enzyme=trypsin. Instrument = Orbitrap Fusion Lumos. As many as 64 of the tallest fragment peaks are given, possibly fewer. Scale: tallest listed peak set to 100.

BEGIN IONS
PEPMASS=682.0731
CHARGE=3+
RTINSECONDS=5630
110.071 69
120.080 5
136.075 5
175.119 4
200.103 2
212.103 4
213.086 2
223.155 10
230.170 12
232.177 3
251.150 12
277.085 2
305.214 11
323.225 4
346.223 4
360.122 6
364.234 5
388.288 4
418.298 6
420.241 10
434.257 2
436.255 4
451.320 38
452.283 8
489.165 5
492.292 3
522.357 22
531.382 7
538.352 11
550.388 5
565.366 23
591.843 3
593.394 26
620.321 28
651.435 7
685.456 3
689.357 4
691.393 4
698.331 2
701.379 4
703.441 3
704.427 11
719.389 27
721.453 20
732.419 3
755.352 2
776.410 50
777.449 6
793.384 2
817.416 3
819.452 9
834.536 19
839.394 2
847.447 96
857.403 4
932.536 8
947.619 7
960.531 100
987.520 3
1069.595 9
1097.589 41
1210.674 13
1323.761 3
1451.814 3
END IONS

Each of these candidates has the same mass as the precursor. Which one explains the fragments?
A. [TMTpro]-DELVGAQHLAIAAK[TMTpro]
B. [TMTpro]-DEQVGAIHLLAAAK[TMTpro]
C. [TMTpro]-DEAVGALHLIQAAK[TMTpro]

Candidate C. Series b and y, matched ions: 5 for A, 6 for B and 16 for C.

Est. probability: 99%
Assigned peaks: 110.071 = immonium H; 200.103 = QA internal; 223.155 = LH-28 internal; 251.150 = LH internal; 305.214 = cleaved tag; 364.234 = LHL internal; 420.241 = b1; 451.320 = y1; 492.292 = HLIQ internal; 522.357 = y2; 593.394 = y3; 620.321 = b3; 691.393 = a4; 701.379 = b4-18; 703.441 = y4-18; 704.427 = y4-17; 719.389 = b4; 721.453 = y4; 776.410 = b5; 819.452 = a6; 834.536 = y5; 847.447 = b6; 932.536 = a7; 947.619 = y6; 960.531 = b7; 1069.595 = a8; 1097.589 = b8; 1210.674 = b9; 1323.761 = b10; 1451.814 = b11